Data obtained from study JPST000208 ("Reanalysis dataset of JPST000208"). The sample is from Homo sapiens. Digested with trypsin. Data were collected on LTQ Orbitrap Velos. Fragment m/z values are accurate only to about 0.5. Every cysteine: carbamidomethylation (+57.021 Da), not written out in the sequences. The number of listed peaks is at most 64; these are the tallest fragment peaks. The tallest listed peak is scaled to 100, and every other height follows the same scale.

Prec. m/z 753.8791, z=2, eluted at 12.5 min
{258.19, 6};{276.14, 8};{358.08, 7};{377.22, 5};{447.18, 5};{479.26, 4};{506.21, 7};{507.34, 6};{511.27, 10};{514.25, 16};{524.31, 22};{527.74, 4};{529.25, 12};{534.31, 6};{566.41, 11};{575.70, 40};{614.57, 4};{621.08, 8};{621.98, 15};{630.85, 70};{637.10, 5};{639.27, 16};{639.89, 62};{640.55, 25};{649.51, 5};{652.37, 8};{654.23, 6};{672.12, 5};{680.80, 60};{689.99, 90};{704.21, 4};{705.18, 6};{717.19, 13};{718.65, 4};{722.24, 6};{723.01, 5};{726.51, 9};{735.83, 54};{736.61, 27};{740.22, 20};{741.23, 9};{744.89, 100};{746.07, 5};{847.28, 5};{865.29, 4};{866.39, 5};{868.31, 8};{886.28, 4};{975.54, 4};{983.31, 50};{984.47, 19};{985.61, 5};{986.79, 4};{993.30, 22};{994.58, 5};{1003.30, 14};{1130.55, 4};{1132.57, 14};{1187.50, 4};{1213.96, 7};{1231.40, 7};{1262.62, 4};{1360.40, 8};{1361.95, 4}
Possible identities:
1. VEERPEKDFTEK [99%]
PTMs: none
Elemental formula: C65H103N17O24
Theoretical neutral mass: 1505.7362 Da
Intensity explained: 59%
Backbone bonds with an ion: 10 of 11
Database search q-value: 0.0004
Source protein: Leucine-rich repeat flightless-interacting protein 1 (LRRFIP1, Q32MZ4)
Residues: 84-95
Residues the ladder does not order: P5-E6
Explained peaks:
258.19  y2-H2O
276.14  y2
358.08  b3
377.22  y3
506.21  y4-H2O
514.25  b4
524.31  y4
575.70  y9 2+
621.08  y5-H2O
630.85  y10-H2O 2+
639.27  y5
639.89  y10 2+
680.80  b11 2+
704.21  y11 2+
722.24  b6-H2O
740.22  b6
741.23  b6 M+1
744.89  precursor-H2O 2+
868.31  b7
975.54  y8-H2O
983.31  b8
984.47  b8 M+1
993.30  y8
1130.55  b9
1132.57  y9-NH3
1231.40  b10
1360.40  b11